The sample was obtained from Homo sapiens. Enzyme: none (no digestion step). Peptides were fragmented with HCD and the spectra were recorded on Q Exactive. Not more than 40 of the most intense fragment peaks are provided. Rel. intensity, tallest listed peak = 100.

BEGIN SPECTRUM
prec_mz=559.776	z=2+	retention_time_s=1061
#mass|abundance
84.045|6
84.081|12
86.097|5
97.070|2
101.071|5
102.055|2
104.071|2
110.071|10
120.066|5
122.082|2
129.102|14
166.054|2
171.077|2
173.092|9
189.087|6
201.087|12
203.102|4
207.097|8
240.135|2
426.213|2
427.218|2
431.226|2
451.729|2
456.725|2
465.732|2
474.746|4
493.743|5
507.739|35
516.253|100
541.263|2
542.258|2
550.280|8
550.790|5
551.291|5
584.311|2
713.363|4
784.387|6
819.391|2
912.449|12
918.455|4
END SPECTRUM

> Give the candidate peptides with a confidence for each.
AEVQREAQST
Chance of being right: 99%

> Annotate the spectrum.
{"201.09": "b2", "912.45": "b8", "173.09": "a2", "207.10": "y2", "784.39": "b7", "189.09": "y2-H2O", "84.05": "imm(E-H2O)", "101.07": "imm(Q)", "120.07": "y1", "713.36": "b6", "918.46": "y8", "456.73": "b8++", "819.39": "y7", "102.06": "y1-H2O", "584.31": "b5"}

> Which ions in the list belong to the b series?
b2, b5, b6, b7 and b8.